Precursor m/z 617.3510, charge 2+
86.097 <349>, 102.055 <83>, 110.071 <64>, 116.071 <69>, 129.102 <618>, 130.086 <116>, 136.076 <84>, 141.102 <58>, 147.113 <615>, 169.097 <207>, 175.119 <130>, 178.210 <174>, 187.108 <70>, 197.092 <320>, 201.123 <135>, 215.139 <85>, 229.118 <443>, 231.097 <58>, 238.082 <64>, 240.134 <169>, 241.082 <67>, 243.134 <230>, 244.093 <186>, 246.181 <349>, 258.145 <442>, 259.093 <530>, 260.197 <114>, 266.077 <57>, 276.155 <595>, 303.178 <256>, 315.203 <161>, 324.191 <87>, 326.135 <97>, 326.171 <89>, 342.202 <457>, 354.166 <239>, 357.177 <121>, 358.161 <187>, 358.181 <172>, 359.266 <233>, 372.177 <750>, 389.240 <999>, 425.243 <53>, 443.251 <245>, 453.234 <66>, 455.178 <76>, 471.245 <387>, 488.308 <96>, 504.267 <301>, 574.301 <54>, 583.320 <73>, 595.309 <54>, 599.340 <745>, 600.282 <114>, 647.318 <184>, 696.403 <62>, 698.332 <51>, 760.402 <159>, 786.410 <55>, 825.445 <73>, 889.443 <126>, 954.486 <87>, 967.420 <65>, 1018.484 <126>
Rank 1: LN(+0.98)IEKFIVEK
Posterior probability: 90%
Calculated mass: 1232.7016 Da
Bonds covered: 7 of 9
Order taken from the database: L1-N2, I7-V8
Explained peaks:
86.097 <349> <immonium L/I>, 102.055 <83> <immonium E>, 110.071 <64> <n/a>, 116.071 <69> <n/a>, 129.102 <618> <y1-H2O>, 130.086 <116> <y1-NH3>, 136.076 <84> <n/a>, 141.102 <58> <n/a>, 147.113 <615> <y1>, 169.097 <207> <n/a>, 175.119 <130> <n/a>, 178.210 <174> <n/a>, 187.108 <70> <n/a>, 197.092 <320> <n/a>, 201.123 <135> <a2>, 215.139 <85> <n/a>, 229.118 <443> <b2>, 231.097 <58> <n/a>, 238.082 <64> <n/a>, 240.134 <169> <n/a>, 241.082 <67> <n/a>, 243.134 <230> <n/a>, 244.093 <186> <n/a>, 246.181 <349> <n/a>, 258.145 <442> <y2-H2O>, 259.093 <530> <n/a>, 260.197 <114> <n/a>, 266.077 <57> <n/a>, 276.155 <595> <y2>, 303.178 <256> <n/a>, 315.203 <161> <n/a>, 324.191 <87> <b3-H2O>, 326.135 <97> <n/a>, 326.171 <89> <n/a>, 342.202 <457> <b3>, 354.166 <239> <n/a>, 357.177 <121> <n/a>, 358.161 <187> <internal N(+0.98)IE>, 358.181 <172> <n/a>, 359.266 <233> <n/a>, 372.177 <750> <n/a>, 389.240 <999> <n/a>, 425.243 <53> <n/a>, 443.251 <245> <a4>, 453.234 <66> <b4-H2O>, 455.178 <76> <n/a>, 471.245 <387> <b4>, 488.308 <96> <y4>, 504.267 <301> <n/a>, 574.301 <54> <n/a>, 583.320 <73> <n/a>, 595.309 <54> <n/a>, 599.340 <745> <b5>, 600.282 <114> <n/a>, 647.318 <184> <n/a>, 696.403 <62> <n/a>, 698.332 <51> <n/a>, 760.402 <159> <n/a>, 786.410 <55> <n/a>, 825.445 <73> <n/a>, 889.443 <126> <n/a>, 954.486 <87> <n/a>, 967.420 <65> <n/a>, 1018.484 <126> <n/a>

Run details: The sample comes from Borreliella burgdorferi. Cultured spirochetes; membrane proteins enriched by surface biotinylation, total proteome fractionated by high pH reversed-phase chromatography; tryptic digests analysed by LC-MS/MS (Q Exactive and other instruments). Experimental condition: run type: fraction series; strain: B31-5A4; extract: total proteome, high pH reversed-phase fractionation; fraction: fraction 5.